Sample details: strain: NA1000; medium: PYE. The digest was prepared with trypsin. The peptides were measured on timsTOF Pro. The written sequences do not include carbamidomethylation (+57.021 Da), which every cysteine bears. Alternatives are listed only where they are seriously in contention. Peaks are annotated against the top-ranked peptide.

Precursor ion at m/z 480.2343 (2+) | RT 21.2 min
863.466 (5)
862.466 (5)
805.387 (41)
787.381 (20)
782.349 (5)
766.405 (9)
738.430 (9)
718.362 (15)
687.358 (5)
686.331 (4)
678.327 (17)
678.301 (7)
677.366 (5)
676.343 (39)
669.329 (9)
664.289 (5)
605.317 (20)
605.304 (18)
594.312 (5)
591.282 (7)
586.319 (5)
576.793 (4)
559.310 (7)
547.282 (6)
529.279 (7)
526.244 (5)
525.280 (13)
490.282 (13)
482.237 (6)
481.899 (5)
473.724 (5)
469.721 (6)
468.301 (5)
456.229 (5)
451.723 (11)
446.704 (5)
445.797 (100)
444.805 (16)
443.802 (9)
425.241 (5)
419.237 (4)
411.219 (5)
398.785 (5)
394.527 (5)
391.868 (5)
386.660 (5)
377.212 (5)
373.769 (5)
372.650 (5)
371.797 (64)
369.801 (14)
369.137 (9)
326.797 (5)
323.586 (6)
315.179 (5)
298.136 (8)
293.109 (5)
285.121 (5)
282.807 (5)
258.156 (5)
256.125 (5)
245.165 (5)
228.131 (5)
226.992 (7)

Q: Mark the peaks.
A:
mz,ion
419.237,y3
490.282,y4
605.304,y5
676.343,y6
805.387,y7
451.723,y8++
787.381,y7-H2O
256.125,a3

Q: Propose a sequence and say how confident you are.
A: GPEADAIMR, secure, 99%

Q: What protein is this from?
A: peptidoglycan lytic exotransglycosylase (CCNA_03856, A0A0H3CDC9), residues 277 to 285.